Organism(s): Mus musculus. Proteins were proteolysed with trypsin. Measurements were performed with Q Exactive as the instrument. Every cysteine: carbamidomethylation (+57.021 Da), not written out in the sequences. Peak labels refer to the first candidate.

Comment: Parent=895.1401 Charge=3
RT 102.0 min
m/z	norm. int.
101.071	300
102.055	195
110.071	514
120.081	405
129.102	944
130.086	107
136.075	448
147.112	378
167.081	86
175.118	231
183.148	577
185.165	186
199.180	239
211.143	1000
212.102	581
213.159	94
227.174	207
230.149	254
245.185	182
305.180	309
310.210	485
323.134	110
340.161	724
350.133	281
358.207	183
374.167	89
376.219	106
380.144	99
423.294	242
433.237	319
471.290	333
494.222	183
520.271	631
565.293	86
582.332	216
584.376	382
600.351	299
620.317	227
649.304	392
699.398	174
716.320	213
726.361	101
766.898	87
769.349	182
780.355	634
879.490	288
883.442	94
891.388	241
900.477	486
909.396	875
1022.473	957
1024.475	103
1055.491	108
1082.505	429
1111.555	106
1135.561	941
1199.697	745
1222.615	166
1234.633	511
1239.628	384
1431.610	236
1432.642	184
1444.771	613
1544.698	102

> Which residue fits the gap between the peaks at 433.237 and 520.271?
The two peaks differ by 87.034; this matches serine (S), residue mass 87.032.

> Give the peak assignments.
101.071 -> Q immonium; 102.055 -> E immonium; 129.102 -> y1-H2O; 130.086 -> y1-NH3; 147.112 -> y1; 183.148 -> internal PL-CO; 185.165 -> internal LV-CO; 199.180 -> internal LI-CO; 211.143 -> internal PL; 212.102 -> internal NP; 213.159 -> internal LV; 227.174 -> internal LI; 230.149 -> b2; 305.180 -> y3; 310.210 -> internal PLV; 340.161 -> internal PNQ; 358.207 -> b3; 376.219 -> y4; 423.294 -> internal PLVI; 433.237 -> y5; 471.290 -> b4; 520.271 -> y6; 584.376 -> b5; 620.317 -> b11^2+; 649.304 -> y7; 699.398 -> b6; 780.355 -> y8; 879.490 -> b16-NH3^2+; 883.442 -> b8-NH3; 891.388 -> y9-H2O; 900.477 -> b8; 909.396 -> y9; 1022.473 -> y10; 1111.555 -> b10; 1135.561 -> y11; 1222.615 -> b11-NH3; 1234.633 -> y12; 1239.628 -> b11; 1444.771 -> y14

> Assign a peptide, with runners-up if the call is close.
TKQLIDSNPNQPLVILEMESGASAK (99%)

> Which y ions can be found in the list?
y1, y3, y4, y5, y6, y7, y8, y9, y10, y11, y12 and y14.

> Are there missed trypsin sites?
Yes; the enzyme missed 1, after K2.

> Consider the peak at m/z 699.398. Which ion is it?
Assignment for m/z 699.398: b6, i.e. the first 6 residues (TKQLID), charge 1+.

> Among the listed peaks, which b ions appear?
b2, b3, b4, b5, b6, b8, b10 and b11.